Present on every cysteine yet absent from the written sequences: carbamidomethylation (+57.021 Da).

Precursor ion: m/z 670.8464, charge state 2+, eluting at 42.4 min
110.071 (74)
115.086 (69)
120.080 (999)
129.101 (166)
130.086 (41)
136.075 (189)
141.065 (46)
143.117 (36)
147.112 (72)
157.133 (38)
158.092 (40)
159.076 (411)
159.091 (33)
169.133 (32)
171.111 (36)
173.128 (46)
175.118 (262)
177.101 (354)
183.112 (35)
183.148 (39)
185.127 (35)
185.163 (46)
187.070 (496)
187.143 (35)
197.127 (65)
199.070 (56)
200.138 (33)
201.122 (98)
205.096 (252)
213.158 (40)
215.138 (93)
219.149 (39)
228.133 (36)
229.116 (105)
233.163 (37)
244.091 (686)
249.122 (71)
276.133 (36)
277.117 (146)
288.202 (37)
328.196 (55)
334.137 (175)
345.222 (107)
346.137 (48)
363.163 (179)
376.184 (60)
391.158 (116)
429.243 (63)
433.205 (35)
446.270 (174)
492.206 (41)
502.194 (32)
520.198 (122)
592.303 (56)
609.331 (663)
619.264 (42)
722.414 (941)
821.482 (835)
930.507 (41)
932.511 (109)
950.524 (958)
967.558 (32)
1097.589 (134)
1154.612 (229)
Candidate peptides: {"DAGFEVIYTGIR": 0.99}
Elemental formula: C61H93N15O19
Error: +0.8 ppm
Intensity explained: 88%
Backbone bonds with an ion: 10 of 11
Order not shown by the fragments: D1-A2
Ions assigned: 120.080 is Imm-F; 136.075 is Imm-Y; 143.117 is int(GI-CO); 158.092 is y(1)-NH3+; 159.076 is a(2)+; 171.111 is int(GI); 175.118 is y(1)+; 177.101 is int(GF-CO); 185.163 is int(VI-CO); 187.070 is b(2)+; 201.122 is int(EV-CO); 205.096 is int(GF); 213.158 is int(VI); 229.116 is int(EV); 244.091 is b(3)+; 249.122 is int(FE-CO); 276.133 is int(AGF); 277.117 is int(FE); 288.202 is y(2)+; 328.196 is y(3)-NH3+; 334.137 is int(GFE); 345.222 is y(3)+; 363.163 is a(4)+; 376.184 is int(FEV); 391.158 is b(4)+; 429.243 is y(4)-NH3+; 433.205 is int(GFEV); 446.270 is y(4)+; 492.206 is a(5)+; 502.194 is b(5)-H2O+; 520.198 is b(5)+; 592.303 is y(5)-NH3+; 609.331 is y(5)+; 619.264 is b(6)+; 722.414 is y(6)+; 821.482 is y(7)+; 932.511 is y(8)-H2O+; 950.524 is y(8)+; 1097.589 is y(9)+; 1154.612 is y(10)+

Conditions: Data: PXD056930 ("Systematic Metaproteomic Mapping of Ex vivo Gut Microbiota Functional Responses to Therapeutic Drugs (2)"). Sample conditions: organism: human gut metagenome; material: feces (ex vivo cultured gut microbiota). The proteins underwent trypsin digestion. Fragmentation by HCD; spectra measured on Orbitrap Exploris 480.